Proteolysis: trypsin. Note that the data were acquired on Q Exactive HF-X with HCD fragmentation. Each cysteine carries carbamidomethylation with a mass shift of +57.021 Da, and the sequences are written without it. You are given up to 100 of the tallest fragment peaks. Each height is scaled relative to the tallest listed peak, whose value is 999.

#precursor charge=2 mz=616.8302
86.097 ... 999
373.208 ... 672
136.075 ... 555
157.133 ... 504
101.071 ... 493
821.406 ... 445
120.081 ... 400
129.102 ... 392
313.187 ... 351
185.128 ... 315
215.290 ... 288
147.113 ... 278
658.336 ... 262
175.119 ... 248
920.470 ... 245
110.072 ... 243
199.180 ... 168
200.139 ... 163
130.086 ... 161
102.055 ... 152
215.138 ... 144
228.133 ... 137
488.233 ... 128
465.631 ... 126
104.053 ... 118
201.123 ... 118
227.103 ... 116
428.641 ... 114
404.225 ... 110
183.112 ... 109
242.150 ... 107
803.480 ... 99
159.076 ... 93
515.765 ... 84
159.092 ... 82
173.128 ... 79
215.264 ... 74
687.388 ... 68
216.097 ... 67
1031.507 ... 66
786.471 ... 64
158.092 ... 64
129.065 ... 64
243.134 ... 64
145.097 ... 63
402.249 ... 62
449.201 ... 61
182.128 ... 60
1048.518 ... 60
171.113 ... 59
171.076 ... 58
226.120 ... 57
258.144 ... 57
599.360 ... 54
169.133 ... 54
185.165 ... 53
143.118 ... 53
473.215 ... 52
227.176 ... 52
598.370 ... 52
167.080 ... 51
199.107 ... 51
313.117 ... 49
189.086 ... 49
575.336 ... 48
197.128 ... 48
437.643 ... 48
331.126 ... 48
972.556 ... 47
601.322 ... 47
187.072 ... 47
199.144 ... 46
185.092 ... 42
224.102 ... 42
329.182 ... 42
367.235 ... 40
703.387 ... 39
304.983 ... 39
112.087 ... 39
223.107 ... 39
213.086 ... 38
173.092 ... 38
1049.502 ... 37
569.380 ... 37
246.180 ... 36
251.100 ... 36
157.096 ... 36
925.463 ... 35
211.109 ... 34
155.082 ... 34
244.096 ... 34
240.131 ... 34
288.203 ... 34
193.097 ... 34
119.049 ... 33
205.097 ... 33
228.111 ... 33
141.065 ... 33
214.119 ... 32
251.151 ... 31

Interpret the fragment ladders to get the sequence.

At charge 2+, a precursor m/z of 616.8302 gives a neutral mass of 1231.646 Da.

y ladder (C-terminus first), start = water + proton (19.018):
y1 147.113: +128.095 = K
y3 373.208: +226.095 = perhaps E + P (order unknown)
y4 488.233: +115.025 = D
y5 601.322: +113.089 = L/I
y6 658.336: +57.014 = G
y7 821.406: +163.070 = Y
y8 920.470: +99.064 = V
y9 1048.518: +128.048 = Q
Step from the last y ion to MH+: 184.14 = perhaps A + L/I (order unknown)

b fragments, read from the N-terminus, starting with one proton (1.007):
b2 185.128: +184.121 = perhaps A + L/I (order unknown)
b3 313.187: +128.059 = Q

Together the steps give [184.121]QVYGLD[226.095]K, with each open stretch written as its mass. Leu and Ile weigh the same, so both are written L.

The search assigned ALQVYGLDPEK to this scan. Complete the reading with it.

The gap of 184.121 is AL, calculated 184.121.
The gap of 226.095 is PE, calculated 226.095.
Total: 1231.645 Da calculated, 1231.646 Da from the precursor.

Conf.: 99%
Peak assignments: immonium L/I (86.10), immonium Q (101.07), immonium E (102.06), y1-H2O+ (129.10), y1-NH3+ (130.09), immonium Y (136.08), internal GL-CO (143.12), y1+ (147.11), a2+ (157.13), internal GL (171.11), internal DP-CO (185.09), b2+ (185.13), internal PE-CO (199.11), internal QV-CO (200.14), internal DP (213.09), internal PE (227.10), internal QV (228.13), internal LQ (242.15), y2-H2O+ (258.14), b3+ (313.19), y3+ (373.21), internal YGLD (449.20), y4+ (488.23), y9-H2O++ (515.77), y5+ (601.32), y6+ (658.34), y7+ (821.41), y8+ (920.47), y9-NH3+ (1031.51), y9+ (1048.52)